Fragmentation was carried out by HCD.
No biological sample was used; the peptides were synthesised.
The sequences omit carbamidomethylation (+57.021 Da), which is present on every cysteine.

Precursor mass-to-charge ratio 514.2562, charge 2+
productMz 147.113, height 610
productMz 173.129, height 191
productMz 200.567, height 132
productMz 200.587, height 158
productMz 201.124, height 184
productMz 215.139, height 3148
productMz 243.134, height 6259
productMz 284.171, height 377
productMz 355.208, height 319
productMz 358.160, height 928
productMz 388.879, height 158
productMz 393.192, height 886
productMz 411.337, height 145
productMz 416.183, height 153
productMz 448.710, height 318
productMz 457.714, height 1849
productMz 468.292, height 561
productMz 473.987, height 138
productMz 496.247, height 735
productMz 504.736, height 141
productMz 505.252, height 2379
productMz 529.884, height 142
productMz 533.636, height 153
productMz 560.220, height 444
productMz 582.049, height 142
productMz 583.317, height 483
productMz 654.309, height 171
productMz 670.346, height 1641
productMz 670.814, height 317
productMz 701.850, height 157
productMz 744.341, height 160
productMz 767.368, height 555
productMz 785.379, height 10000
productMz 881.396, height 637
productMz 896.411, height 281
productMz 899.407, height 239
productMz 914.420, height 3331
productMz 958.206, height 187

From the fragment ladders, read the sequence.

Given a precursor m/z of 514.2562 and a charge of 2+, the neutral mass equals 1026.498 Da.

y ladder, read from the C-terminal end, beginning with water plus a proton (19.018):
y1 147.113: +128.095 = K
y2 284.171: +137.058 = H
y3 355.208: +71.037 = A
y4 468.292: +113.084 = L/I
y5 583.317: +115.025 = D
y6 670.346: +87.029 = S
y7 785.379: +115.033 = D
y8 914.420: +129.041 = E
What remains between the final y ion and the whole peptide (MH+)? 113.09 = L/I

Starting from a proton (1.007), the b series reads from the N-terminus:
b2 243.134: +242.127 = perhaps E + L/I, or K + N (order unknown)
b3 358.160: +115.026 = D
b5 560.220: +202.060 = perhaps A + M, or D + S (order unknown)
b7 744.341: +184.121 = perhaps A + L/I (order unknown)
b8 881.396: +137.055 = H
Whole peptide (MH+, less water) minus the last b ion: 128.10 = K

The matched peptide is IEDSDLAHK, calculated mass 1026.498 Da. The masses do not tell L from I, so that choice is not read from the ladders.

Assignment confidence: 99%
Peak assignments: y_1 = 147.113, a_2 = 215.139, b_2 = 243.134, y_2 = 284.171, y_3 = 355.208, b_3 = 358.160, y_7++ = 393.192, y_8-H2O++ = 448.710, y_8++ = 457.714, y_4 = 468.292, prec-H2O++ = 505.252, b_5 = 560.220, y_5 = 583.317, y_6 = 670.346, b_7 = 744.341, y_7-H2O = 767.368, y_7 = 785.379, b_8 = 881.396, y_8-H2O = 896.411, y_8 = 914.420